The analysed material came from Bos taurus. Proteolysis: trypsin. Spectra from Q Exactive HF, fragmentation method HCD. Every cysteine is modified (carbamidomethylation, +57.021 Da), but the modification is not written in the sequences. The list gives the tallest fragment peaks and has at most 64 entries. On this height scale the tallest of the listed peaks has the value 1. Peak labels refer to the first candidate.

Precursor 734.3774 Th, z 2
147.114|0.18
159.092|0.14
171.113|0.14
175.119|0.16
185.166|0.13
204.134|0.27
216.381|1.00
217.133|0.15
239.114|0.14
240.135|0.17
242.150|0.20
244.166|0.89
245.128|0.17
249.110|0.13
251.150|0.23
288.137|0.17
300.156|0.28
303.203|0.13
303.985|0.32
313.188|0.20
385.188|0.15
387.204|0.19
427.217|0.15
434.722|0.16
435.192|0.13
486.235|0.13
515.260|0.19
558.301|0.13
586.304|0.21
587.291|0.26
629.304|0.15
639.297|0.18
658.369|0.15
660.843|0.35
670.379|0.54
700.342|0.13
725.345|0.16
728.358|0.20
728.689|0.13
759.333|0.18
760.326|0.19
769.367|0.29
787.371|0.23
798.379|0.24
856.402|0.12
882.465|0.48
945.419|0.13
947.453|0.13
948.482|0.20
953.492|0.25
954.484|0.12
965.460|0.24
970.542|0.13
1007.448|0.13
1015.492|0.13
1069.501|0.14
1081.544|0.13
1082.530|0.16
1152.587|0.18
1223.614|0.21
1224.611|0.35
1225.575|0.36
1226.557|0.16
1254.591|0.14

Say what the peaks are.
147.114 (y(1) +K); 244.166 (y(2) +P); 670.379 (y(6)); 882.465 (y(8) +PD); 953.492 (y(9) +A); 1081.544 (y(10) +Q); 1152.587 (y(11) +A); 1223.614 (y(12) +A); 660.843 (y(13)^2 +P); 245.128 (b(2) +FP); 387.204 (b(4) +AA); 515.260 (b(5) +Q); 586.304 (b(6) +A); 798.379 (b(8) +PD); 1224.611 (b(12)); 217.133 (a(2)); 558.301 (a(6)); 240.135 (int(PAA)); 427.217 (int(PSEI)); 639.297 (int(PDPSEI))

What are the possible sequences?
* FPAAQAPDPSEIPK (prob. 0.99)

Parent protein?
Actin binding LIM protein 1 (ABLIM1, A0A3Q1MQ81), residues 605 to 618.

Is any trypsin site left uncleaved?
None present.

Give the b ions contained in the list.
b2, b4, b5, b6, b8 and b12.

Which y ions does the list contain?
y1, y2, y6, y8, y9, y10, y11, y12 and y13.